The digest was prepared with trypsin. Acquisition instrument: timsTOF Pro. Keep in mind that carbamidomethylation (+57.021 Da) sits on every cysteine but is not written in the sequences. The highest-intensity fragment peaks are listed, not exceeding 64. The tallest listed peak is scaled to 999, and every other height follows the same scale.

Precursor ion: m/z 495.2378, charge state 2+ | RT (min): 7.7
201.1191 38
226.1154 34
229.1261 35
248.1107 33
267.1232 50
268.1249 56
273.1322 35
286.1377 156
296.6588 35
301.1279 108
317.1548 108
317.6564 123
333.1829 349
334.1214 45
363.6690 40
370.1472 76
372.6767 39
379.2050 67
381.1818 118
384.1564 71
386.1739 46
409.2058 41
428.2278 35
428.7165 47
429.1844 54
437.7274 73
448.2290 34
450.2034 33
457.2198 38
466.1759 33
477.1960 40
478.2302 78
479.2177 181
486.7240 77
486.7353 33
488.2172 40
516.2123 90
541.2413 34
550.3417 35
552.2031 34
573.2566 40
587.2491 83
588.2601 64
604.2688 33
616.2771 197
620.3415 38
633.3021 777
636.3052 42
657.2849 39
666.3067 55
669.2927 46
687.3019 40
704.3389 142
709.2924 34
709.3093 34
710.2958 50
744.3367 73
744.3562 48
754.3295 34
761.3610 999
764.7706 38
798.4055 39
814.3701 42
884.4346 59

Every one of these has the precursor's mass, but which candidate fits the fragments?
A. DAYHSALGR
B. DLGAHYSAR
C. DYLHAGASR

B, which is DLGAHYSAR. b and y ions with a match: 1 for A, 9 for B and 2 for C.

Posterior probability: 99%
Fragment assignments:
201.1191	a2
229.1261	y2-NH3
268.1249	b3-H2O
273.1322	internal HY-CO
286.1377	b3
301.1279	internal HY
317.1548	y5(2+)
333.1829	y3
372.6767	y7-NH3(2+)
379.2050	internal LGAH
381.1818	y7(2+)
428.7165	y8-H2O(2+)
429.1844	internal GAHY
437.7274	y8(2+)
478.2302	y4-H2O
479.2177	y4-NH3
486.7353	precursor-NH3(2+)
616.2771	y5-NH3
633.3021	y5
657.2849	b6
687.3019	y6-NH3
704.3389	y6
744.3367	b7
761.3610	y7